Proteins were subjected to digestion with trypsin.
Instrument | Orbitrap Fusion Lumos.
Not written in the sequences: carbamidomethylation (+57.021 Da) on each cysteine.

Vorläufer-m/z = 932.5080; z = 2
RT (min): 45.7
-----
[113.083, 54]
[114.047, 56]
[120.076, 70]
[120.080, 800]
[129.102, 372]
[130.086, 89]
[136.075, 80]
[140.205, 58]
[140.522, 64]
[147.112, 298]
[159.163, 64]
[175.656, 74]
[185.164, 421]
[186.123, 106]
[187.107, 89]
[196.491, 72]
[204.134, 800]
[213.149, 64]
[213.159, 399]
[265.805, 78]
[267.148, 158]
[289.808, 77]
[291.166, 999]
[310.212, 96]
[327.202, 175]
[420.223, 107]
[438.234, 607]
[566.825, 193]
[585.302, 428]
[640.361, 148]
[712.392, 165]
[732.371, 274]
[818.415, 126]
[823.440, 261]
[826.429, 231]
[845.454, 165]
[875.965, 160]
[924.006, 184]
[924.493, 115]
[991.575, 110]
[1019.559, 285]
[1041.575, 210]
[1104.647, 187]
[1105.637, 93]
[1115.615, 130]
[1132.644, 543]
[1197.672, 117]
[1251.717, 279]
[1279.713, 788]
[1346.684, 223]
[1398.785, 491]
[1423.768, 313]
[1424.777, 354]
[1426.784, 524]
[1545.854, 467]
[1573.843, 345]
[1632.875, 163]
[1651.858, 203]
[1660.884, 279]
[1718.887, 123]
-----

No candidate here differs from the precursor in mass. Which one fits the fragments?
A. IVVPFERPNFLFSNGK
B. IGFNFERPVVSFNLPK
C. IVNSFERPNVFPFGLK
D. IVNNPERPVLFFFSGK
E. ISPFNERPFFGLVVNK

The answer is D. The b and y ions that match come to 7 for A, 2 for B, 6 for C, 25 for D and 2 for E.

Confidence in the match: very high
Fragment annotation: 147.112 y1 | 204.134 y2 | 291.166 y3 | 438.234 y4 | 585.302 y5 | 732.371 y6 | 845.454 y7 | 1041.575 y9 | 1197.672 y10 | 1423.768 y12 | 712.392 y12(2+) | 1651.858 y14 | 826.429 y14(2+) | 875.965 y15(2+) | 213.159 b2 | 327.202 b3 | 823.440 b7 | 1019.559 b9 | 1132.644 b10 | 566.825 b10(2+) | 1279.713 b11 | 640.361 b11(2+) | 1426.784 b12 | 1573.843 b13 | 1660.884 b14 | 129.102 y1-18 | 130.086 y1-17 | 186.123 y2-18 | 187.107 y2-17 | 420.223 y4-18 | 1115.615 b10-17 | 185.164 a2 | 1104.647 a10 | 1251.717 a11 | 1398.785 a12 | 1545.854 a13 | 310.212 internal-PVL | 120.080 Imm-F | 1424.777 y12 13C